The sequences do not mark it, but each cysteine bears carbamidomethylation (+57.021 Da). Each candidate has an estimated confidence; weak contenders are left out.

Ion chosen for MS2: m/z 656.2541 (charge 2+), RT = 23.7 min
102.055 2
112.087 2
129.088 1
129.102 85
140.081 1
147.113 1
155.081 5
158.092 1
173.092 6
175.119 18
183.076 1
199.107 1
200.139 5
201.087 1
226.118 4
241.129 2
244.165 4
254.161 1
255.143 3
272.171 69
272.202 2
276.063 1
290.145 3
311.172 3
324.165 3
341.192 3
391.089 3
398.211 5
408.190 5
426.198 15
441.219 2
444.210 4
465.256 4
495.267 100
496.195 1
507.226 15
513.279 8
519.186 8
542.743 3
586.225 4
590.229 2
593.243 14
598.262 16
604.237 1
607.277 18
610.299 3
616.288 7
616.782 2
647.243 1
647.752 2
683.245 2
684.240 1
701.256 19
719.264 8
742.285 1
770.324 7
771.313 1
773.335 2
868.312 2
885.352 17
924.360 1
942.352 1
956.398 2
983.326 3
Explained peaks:
y5-H3PO4: 495.267
y2: 272.171
b6-H2O: 701.256
y1: 175.119
y8-H3PO4: 885.352
b4-H2O: 426.198
y9-H3PO4^2: 507.226
y5: 593.243
int KDCD: 519.186
b6: 719.264
y7-H3PO4: 770.324
a2: 173.092
int PG: 155.081
y4-H3PO4: 398.211
int AK: 200.139
b4: 444.210
b5-H2O: 586.225
y10-H3PO4^2: 542.743
int DCD: 391.089
y3-H3PO4: 341.192
y2-NH3: 255.143
b3-H2O: 311.172
y6-H3PO4: 610.299
y8: 983.326
immonium R-NH3: 112.087
a1: 102.055
y7: 868.312
int DC: 276.063
y2-H2O: 254.161
b5: 604.237
b2-H2O: 183.076
b2: 201.087
y1-NH3: 158.092
y4: 496.195
b9-H3PO4: 942.352
precursor-H2O^2: 647.243
Sequence: EAKDCDPGS[+79.9663]PR
Estimated confidence: 99%
Mods: phosphorylation on S9 | Precursor error: -2.0 ppm | Intensity explained: 66% | Cleavages seen: 8 of 10 | Protein match: Vigilin (HDLBP, Q00341) | Position in protein: 936-946 | Observed mass: 1310.494 Da

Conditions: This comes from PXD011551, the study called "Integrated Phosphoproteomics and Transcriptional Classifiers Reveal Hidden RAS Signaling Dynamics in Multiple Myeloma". The sample comes from Homo sapiens. Enzyme used for proteolysis: trypsin. These are HCD spectra acquired on Q Exactive Plus.